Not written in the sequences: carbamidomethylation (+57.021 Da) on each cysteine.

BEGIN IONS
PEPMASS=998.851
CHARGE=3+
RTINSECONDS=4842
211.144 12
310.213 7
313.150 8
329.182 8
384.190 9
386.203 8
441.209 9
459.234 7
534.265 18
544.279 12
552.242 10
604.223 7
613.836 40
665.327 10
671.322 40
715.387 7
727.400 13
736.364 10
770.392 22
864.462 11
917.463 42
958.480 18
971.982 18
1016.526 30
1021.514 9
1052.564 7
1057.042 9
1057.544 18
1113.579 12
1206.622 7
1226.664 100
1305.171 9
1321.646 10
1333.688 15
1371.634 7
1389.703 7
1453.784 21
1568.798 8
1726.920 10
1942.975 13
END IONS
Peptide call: TVQGPTGQLAVTDTGN(deam)GGLPIVFVHSNASR 0.95
Modified residues: deamidation on N16 | Calculated mass: 2993.5207 Da | Protein: Hydrolase, alpha/beta fold family (MXAN_7496, Q1CVH4) | Protein's organism: Myxococcus xanthus | Observed mass: 2993.531 Da
Fragment annotation: 211.144 = LP internal, 310.213 = PIV internal, 313.150 = GPTG internal, 329.182 = b3, 384.190 = QGPT internal, 386.203 = b4, 459.234 = y8^2+, 534.265 = y5, 613.836 = y11^2+, 671.322 = y6, 727.400 = y14^2+, 770.392 = y7, 864.462 = b9-18, 917.463 = y8, 971.982 = y19^2+, 1016.526 = y9, 1021.514 = y20^2+, 1052.564 = b11, 1057.042 = y21^2+, 1057.544 = y21^2+ M+1, 1113.579 = y22^2+, 1226.664 = y11, 1305.171 = y26^2+, 1333.688 = y27^2+, 1453.784 = y14, 1568.798 = y15, 1942.975 = y19

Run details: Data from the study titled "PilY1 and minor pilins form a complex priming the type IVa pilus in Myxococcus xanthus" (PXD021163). This one is from Myxococcus xanthus DK 1622. Experimental condition: strain: DK1622 derivative. The peptides result from digestion with trypsin. Note that the instrument was Q Exactive.